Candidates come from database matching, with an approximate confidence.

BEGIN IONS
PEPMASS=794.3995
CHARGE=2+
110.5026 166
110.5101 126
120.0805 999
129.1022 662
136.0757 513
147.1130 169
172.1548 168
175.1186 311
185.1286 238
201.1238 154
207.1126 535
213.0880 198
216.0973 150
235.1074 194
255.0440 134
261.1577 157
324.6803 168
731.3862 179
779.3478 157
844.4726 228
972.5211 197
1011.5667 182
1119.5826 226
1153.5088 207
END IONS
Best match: SFSFFQLNNTVQR
Confidence: secure, 99%
Molecular formula: C72H106N20O21; Error: +0.2 ppm; Bonds covered: 6 of 12; Organism: Arabidopsis thaliana; Neutral mass: 1586.784 Da
Peak annotations: y1 = 175.1186, y6 = 731.3862, y7 = 844.4726, y8 = 972.5211, y9 = 1119.5826, b2 = 235.1074, a2 = 207.1126, int TV = 201.1238, int NT = 216.0973, imm F = 120.0805

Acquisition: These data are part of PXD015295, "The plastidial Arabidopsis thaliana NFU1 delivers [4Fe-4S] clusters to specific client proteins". Sample species: Arabidopsis thaliana. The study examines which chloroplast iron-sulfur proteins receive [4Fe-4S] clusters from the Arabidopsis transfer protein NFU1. Enzymatic digestion was performed using trypsin. Analysis was carried out on Q Exactive. The peak lists were processed by MaxQuant, which moves fragments of known charge to their 1+ m/z.